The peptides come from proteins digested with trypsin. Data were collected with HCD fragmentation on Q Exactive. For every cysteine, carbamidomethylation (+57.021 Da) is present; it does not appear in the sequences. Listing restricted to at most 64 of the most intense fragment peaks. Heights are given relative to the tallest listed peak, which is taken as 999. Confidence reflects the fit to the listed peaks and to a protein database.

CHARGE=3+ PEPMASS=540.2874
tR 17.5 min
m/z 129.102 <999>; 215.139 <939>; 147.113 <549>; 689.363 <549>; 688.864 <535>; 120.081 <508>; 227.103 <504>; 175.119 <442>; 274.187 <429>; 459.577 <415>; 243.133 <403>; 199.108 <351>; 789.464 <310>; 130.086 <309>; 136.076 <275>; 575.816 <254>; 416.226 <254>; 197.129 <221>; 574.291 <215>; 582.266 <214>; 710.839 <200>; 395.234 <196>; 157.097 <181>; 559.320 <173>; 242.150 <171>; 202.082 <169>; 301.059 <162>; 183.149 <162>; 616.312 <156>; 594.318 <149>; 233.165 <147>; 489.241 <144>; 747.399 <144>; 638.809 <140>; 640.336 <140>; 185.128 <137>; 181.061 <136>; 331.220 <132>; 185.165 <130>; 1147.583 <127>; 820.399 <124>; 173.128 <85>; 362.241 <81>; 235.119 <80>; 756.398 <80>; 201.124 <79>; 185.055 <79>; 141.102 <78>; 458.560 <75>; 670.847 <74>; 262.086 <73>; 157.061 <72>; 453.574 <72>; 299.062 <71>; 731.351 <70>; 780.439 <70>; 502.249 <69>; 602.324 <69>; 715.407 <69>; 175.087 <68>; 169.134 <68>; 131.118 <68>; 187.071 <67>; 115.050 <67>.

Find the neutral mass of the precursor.
Computed: 1617.840 Da. Method: (m/z − 1.00728) × 3.

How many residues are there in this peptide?
13 residues long.

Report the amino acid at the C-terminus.
Lysine, i.e. K.

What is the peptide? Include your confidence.
1) LEPEIQEFRDSKK 99%

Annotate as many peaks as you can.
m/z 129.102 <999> y1-H2O; 215.139 <939> a2; 147.113 <549> y1; 689.363 <549> y11++ iso1; 688.864 <535> y11++; 120.081 <508> imm F; 227.103 <504> n/a; 175.119 <442> n/a; 274.187 <429> n/a; 459.577 <415> y11+++; 243.133 <403> b2; 199.108 <351> n/a; 789.464 <310> n/a; 130.086 <309> y1-NH3; 136.076 <275> n/a; 575.816 <254> y9++; 416.226 <254> n/a; 197.129 <221> n/a; 574.291 <215> n/a; 582.266 <214> n/a; 710.839 <200> n/a; 395.234 <196> n/a; 157.097 <181> n/a; 559.320 <173> n/a; 242.150 <171> n/a; 202.082 <169> n/a; 301.059 <162> n/a; 183.149 <162> n/a; 616.312 <156> n/a; 594.318 <149> n/a; 233.165 <147> n/a; 489.241 <144> n/a; 747.399 <144> n/a; 638.809 <140> n/a; 640.336 <140> y10++; 185.128 <137> n/a; 181.061 <136> n/a; 331.220 <132> n/a; 185.165 <130> n/a; 1147.583 <127> n/a; 820.399 <124> n/a; 173.128 <85> n/a; 362.241 <81> y3; 235.119 <80> n/a; 756.398 <80> n/a; 201.124 <79> n/a; 185.055 <79> n/a; 141.102 <78> n/a; 458.560 <75> n/a; 670.847 <74> n/a; 262.086 <73> n/a; 157.061 <72> n/a; 453.574 <72> n/a; 299.062 <71> n/a; 731.351 <70> n/a; 780.439 <70> y6; 502.249 <69> n/a; 602.324 <69> n/a; 715.407 <69> n/a; 175.087 <68> n/a; 169.134 <68> n/a; 131.118 <68> n/a; 187.071 <67> n/a; 115.050 <67> n/a.